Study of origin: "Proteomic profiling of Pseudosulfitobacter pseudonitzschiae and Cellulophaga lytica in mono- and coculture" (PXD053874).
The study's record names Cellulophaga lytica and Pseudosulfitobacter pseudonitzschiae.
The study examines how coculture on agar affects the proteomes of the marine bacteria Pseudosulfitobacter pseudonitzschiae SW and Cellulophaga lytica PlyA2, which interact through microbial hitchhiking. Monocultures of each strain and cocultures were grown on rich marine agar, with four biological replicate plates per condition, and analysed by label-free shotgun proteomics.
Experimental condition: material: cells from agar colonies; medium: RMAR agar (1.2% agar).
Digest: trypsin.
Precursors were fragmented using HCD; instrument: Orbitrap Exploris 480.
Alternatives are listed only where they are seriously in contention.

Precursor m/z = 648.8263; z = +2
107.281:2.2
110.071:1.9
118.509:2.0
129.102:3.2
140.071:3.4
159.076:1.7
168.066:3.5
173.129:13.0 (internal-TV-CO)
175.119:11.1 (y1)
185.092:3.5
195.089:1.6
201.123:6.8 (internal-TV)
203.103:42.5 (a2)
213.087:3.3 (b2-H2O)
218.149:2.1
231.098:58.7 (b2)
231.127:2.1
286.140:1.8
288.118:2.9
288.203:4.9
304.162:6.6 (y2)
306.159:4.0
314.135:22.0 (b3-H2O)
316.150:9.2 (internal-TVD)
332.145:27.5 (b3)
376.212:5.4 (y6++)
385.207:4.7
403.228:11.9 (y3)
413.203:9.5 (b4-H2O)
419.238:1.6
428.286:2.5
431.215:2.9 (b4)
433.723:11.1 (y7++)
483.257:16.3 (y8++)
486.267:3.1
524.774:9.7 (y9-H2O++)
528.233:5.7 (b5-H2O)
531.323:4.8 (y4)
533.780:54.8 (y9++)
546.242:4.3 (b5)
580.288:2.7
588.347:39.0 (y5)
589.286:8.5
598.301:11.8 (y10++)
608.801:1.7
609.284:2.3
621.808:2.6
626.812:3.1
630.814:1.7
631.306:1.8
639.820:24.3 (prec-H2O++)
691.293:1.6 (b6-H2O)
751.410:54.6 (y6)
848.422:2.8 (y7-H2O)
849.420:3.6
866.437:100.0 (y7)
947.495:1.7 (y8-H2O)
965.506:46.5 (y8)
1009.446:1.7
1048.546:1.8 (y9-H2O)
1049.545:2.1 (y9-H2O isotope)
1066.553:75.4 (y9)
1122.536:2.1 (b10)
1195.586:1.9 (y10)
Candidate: TETVDYGKVER, firm, 99%
Modifications: none
Formula: C55H89N15O21
Precursor mass error: +1.8 ppm
Matched intensity: 89%
Bonds covered: 10 of 10
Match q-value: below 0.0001
Observed mass: 1295.638 Da